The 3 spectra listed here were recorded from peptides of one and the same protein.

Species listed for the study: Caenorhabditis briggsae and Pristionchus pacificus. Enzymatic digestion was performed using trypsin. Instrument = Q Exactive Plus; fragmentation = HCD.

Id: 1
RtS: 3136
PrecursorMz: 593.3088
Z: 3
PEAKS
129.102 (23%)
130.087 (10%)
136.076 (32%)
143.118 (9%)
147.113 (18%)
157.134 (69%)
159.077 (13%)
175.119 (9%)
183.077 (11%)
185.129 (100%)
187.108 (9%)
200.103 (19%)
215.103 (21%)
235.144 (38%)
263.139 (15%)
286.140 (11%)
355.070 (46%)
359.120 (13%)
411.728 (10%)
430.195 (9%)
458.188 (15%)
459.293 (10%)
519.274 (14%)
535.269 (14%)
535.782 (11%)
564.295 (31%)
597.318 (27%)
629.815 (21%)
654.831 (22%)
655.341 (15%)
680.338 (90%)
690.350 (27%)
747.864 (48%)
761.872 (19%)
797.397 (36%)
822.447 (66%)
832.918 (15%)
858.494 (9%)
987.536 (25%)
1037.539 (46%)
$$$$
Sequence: LAVDADGVSQPHEALQK
How sure: high
Peaks accounted for:
m/z 185.13: b2+
m/z 157.13: a2+
m/z 822.45: y7+
m/z 747.86: y14++
m/z 1037.54: y9+
m/z 797.40: y15++
m/z 690.35: y13++
m/z 597.32: y11++
m/z 129.10: y1-H2O+
m/z 654.83: y12++
m/z 215.10: int. VD
m/z 147.11: y1+
m/z 832.92: y16++
m/z 519.27: y9++
m/z 359.12: int. DADG
m/z 286.14: int. AVD
m/z 459.29: y4+
m/z 411.73: y7++
m/z 130.09: y1-NH3+
m/z 187.11: int. VS

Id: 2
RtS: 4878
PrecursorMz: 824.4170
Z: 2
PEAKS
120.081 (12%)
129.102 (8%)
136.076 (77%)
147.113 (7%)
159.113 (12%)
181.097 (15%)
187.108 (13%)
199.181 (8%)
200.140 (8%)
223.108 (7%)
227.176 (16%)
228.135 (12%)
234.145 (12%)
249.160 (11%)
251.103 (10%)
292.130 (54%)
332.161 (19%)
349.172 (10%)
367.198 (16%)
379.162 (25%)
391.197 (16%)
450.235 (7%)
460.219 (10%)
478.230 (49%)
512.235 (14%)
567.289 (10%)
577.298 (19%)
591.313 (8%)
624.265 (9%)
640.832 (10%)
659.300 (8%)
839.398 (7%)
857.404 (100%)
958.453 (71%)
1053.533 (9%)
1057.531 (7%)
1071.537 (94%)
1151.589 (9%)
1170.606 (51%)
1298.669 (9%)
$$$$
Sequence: VSYQVLTPTFYDSK
How sure: high
Peaks accounted for:
m/z 857.40: y7+
m/z 1071.54: y9+
m/z 136.08: immonium Y
m/z 958.45: y8+
m/z 292.13: int. YQ
m/z 1170.61: y10+
m/z 478.23: b4+
m/z 379.16: int. SYQ
m/z 332.16: b3-H2O+
m/z 577.30: b5+
m/z 391.20: int. YQV
m/z 512.24: y4+
m/z 187.11: b2+
m/z 234.15: y2+
m/z 159.11: a2+
m/z 228.14: int. QV
m/z 120.08: immonium F
m/z 640.83: y11-H2O++
m/z 460.22: b4-H2O+
m/z 349.17: y3+
m/z 251.10: int. SY
m/z 1298.67: y11+
m/z 624.27: int. PTFYD
m/z 1053.53: y9-H2O+
m/z 129.10: y1-H2O+
m/z 200.14: int. QV-CO
m/z 659.30: y5+
m/z 839.40: y7-H2O+
m/z 450.24: a4+
m/z 147.11: y1+
m/z 223.11: int. SY-CO

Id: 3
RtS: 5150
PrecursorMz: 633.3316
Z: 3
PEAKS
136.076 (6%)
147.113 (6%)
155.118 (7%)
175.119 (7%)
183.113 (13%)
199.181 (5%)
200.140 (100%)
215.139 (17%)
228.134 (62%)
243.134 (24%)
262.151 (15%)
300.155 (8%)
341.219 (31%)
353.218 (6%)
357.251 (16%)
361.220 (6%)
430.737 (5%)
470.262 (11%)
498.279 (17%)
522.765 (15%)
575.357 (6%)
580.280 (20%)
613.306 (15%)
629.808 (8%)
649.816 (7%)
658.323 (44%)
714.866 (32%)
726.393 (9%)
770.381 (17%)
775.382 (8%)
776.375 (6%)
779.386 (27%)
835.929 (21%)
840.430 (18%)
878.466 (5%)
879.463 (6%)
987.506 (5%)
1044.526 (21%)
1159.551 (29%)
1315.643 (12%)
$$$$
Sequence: NLIELGVDGFNLDHVSR
How sure: high
Peaks accounted for:
m/z 200.14: a2+
m/z 228.13: b2+
m/z 658.32: y12++
m/z 714.87: y13++
m/z 341.22: b3+
m/z 1159.55: y10+
m/z 779.39: y14++
m/z 243.13: int. IE
m/z 1044.53: y9+
m/z 835.93: y15++
m/z 580.28: y10++
m/z 840.43: y7+
m/z 215.14: int. IE-CO
m/z 770.38: y14-H2O++
m/z 498.28: y4+
m/z 522.77: y9++
m/z 262.15: y2+
m/z 613.31: y5+
m/z 1315.64: y12+
m/z 470.26: b4+
m/z 726.39: y6+
m/z 629.81: y11++
m/z 300.16: int. ELG
m/z 175.12: y1+
m/z 649.82: y12-NH3++
m/z 361.22: y3+
m/z 987.51: y8+

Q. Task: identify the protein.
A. Aamy domain-containing protein (WBGene00100383, A0A454Y294, Pristionchus pacificus).

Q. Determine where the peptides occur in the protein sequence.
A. VSYQVLTPTFYDSK (99-112), NLIELGVDGFNLDHVSR (267-283), LAVDADGVSQPHEALQK (284-300).

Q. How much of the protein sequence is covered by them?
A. 8% coverage, from 48 of 614 residues.